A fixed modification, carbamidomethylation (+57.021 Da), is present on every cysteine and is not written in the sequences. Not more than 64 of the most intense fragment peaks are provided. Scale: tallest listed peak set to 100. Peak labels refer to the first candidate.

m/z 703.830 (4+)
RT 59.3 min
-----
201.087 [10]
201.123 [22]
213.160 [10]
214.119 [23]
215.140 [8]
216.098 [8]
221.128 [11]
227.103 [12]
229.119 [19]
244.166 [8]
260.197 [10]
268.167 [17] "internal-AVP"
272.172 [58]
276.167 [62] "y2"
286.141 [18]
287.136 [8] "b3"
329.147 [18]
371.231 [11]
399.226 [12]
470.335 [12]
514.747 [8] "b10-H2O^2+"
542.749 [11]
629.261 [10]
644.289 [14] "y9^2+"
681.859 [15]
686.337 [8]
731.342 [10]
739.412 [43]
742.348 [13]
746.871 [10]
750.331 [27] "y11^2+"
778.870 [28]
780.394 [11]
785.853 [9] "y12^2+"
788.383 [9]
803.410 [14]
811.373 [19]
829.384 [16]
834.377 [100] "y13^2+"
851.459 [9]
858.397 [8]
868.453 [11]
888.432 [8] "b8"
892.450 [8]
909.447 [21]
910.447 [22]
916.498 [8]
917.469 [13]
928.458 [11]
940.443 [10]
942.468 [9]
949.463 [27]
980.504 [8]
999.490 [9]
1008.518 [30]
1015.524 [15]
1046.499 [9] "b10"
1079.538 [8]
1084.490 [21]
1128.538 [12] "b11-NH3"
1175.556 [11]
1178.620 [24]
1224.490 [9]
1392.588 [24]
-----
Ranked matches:
#1 QASLKCEASAVPAPDFEWYRDDTR: fairly confident
Monoisotopic mass: 2811.2922 Da | Bonds covered: 8 of 23 | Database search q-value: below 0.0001 | Neutral mass: 2811.291 Da | Order not fixed by the main ion series: Q1-S3, L4-A8, S9-A10, P14-D15, F16-D22, T23-R24
Probable co-eluting peptide: NVDLLSDM[+15.9949]VQEHDEPILK, charge 3, m/z 704.35; its peaks: 214.119 -> b2, 260.197 -> y2, 329.147 -> b3, 470.335 -> y4, 851.459 -> y7, 980.504 -> y8

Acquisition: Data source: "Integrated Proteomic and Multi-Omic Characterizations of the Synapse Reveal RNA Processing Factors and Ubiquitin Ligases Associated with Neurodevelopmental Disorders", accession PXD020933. The study's record names Homo sapiens and Mus musculus. Conditions of this sample: strain: hiPSC-derived induced neurons; material: induced neurons; time: 3 weeks; extract: postsynaptic density fraction. enzyme=trypsin. Mass spectrometer: Q Exactive. Fragmentation method: HCD.